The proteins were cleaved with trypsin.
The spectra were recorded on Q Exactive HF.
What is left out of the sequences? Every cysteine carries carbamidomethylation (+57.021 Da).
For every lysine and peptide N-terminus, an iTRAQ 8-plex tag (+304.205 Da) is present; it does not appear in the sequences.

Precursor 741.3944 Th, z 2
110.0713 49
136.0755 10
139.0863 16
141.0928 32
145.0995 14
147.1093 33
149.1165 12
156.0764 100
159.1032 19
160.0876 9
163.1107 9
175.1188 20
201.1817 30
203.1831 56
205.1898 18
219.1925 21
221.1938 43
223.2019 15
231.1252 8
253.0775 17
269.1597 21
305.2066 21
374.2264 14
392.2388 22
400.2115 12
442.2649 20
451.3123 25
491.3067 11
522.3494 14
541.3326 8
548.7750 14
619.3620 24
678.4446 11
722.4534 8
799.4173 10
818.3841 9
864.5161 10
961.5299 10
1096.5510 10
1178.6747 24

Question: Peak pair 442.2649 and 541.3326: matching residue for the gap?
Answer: They sit 99.0677 apart, and that matches valine (V) (residue mass 99.0684).

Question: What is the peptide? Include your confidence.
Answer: HVEEVESVLH
Est. probability: 99%

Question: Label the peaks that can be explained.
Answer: y1+ +H at 156.0764, y2+ +L at 269.1597, b1+ +H at 442.2649, b2+ +V at 541.3326, b4+ +EE at 799.4173, b7-H2O+ at 1096.5510, b7-H2O++ at 548.7750, immonium H at 110.0713

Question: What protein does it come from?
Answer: Protein containing Polysaccharide lyase family 8, central (C7M84_023749, A0A3R7QLT7), residues 335 to 344 (not unique: other genes encoding it, 1).